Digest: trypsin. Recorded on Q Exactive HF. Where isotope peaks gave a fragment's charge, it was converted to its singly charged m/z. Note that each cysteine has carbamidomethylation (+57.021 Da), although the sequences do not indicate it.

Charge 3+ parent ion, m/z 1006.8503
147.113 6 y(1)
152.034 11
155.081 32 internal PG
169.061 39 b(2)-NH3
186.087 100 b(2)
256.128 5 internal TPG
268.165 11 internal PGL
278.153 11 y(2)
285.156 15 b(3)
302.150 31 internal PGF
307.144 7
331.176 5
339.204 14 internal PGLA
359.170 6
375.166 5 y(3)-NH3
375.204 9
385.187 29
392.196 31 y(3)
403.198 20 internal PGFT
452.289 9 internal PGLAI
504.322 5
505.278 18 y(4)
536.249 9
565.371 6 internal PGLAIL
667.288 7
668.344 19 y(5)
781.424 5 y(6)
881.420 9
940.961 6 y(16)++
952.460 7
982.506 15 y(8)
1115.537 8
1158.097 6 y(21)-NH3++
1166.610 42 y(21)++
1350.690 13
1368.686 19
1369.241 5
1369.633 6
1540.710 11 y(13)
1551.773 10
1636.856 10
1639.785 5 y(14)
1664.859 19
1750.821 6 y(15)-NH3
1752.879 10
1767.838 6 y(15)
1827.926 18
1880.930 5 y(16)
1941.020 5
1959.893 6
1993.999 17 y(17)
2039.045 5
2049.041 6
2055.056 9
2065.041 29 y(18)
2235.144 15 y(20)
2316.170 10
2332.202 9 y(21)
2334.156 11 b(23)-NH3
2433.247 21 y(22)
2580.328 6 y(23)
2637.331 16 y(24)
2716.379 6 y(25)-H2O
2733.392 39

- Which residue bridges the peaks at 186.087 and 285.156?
  The residue matching the gap of 99.069 is valine (V), residue mass 99.068.

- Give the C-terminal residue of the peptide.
  Lysine, i.e. K.

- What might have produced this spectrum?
    GQVPGFTPGLAILQVGDRDDSNLYINMK, 0.99

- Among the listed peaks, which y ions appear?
  y1, y2, y3, y4, y5, y6, y8, y13, y14, y15, y16, y17, y18, y20, y21, y22, y23 and y24.